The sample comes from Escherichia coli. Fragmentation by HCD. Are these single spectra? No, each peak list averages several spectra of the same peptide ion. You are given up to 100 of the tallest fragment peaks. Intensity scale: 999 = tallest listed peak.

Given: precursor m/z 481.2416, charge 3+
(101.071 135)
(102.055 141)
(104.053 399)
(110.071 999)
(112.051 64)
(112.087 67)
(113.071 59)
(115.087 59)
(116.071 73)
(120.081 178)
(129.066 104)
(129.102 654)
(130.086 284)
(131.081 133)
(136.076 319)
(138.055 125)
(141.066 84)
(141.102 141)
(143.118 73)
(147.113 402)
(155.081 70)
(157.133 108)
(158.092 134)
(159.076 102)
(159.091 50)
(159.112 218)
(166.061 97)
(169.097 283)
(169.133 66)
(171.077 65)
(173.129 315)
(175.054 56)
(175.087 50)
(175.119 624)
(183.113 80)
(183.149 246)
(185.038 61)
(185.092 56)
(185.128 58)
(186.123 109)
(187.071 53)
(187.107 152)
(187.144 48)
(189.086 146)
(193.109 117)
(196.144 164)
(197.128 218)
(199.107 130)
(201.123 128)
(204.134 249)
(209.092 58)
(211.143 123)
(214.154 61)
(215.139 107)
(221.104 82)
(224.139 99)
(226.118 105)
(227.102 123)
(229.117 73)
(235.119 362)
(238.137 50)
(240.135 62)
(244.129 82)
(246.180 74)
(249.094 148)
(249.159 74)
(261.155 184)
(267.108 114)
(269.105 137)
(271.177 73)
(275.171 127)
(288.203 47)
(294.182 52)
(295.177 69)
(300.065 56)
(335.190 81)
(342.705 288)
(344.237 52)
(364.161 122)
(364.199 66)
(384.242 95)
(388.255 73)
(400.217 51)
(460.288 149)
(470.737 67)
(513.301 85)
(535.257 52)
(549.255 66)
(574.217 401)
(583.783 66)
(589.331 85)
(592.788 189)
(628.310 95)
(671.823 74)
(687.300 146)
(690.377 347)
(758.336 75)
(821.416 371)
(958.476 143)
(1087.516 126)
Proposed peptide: VSAPEHMTETAIR (0.99)
Stretches of unproven order: T10-A11
Peak assignments: y1 = 175.119 | y2 = 288.203 | y4 = 460.288 | y5 = 589.331 | y6 = 690.377 | y7 = 821.416 | y8 = 958.476 | y9 = 1087.516 | y10^2 = 592.788 | y11^2 = 628.310 | y12^2 = 671.823 | b2 = 187.107 | y1-NH3 = 158.092 | y2-NH3 = 271.177 | y8-H2O^2 = 470.737 | y9-H2O^2 = 535.257 | y10-H2O^2 = 583.783 | b2-H2O = 169.097 | b3-H2O = 240.135 | a2 = 159.112 | int(PEH) = 364.161 | Imm-E = 102.055 | Imm-M = 104.053 | Imm-H = 110.071 | Imm-R-NH3 = 112.087